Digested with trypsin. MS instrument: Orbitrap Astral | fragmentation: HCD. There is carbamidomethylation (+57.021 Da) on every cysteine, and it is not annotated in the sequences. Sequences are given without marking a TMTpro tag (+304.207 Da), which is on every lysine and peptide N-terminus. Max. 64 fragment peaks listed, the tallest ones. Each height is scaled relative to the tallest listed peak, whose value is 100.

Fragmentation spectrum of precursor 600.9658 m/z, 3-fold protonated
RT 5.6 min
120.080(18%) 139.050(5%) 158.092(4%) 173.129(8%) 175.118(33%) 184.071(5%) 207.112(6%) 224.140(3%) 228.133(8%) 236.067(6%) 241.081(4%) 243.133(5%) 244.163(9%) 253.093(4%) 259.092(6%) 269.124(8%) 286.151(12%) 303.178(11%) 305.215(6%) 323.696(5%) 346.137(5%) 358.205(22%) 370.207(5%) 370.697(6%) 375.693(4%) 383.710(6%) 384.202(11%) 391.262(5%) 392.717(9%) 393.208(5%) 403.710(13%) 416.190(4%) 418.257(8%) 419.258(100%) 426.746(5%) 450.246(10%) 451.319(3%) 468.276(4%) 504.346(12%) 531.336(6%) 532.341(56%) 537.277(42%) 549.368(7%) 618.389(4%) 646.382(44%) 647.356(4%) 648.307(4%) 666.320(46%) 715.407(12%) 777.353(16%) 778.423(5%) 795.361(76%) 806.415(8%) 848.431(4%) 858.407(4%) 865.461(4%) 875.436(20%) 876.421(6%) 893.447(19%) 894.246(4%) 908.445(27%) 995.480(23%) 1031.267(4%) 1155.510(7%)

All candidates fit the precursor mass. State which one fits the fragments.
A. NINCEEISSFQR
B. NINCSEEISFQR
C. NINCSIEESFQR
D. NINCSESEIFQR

NINCSIEESFQR, candidate C.

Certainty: 0.99
Fragment assignments: 419.26 -> b1 | 795.36 -> y6 | 532.34 -> b2 | 666.32 -> y5 | 646.38 -> b3 | 537.28 -> y4 | 175.12 -> y1 | 908.45 -> y7 | 995.48 -> y8 | 875.44 -> b5-H2O | 893.45 -> b5 | 120.08 -> imm. F | 777.35 -> y6-H2O | 504.35 -> a2 | 286.15 -> y2-NH3 | 303.18 -> y2 | 450.25 -> y3 | 806.42 -> b4 | 228.13 -> internal IN | 1155.51 -> y9 | 876.42 -> b5-NH3 | 259.09 -> internal EE | 305.22 -> whole tag | 243.13 -> internal IE | 391.26 -> a1 | 778.42 -> a4 | 648.31 -> y5-H2O | 158.09 -> y1-NH3 | 618.39 -> a3 | 241.08 -> internal EE-H2O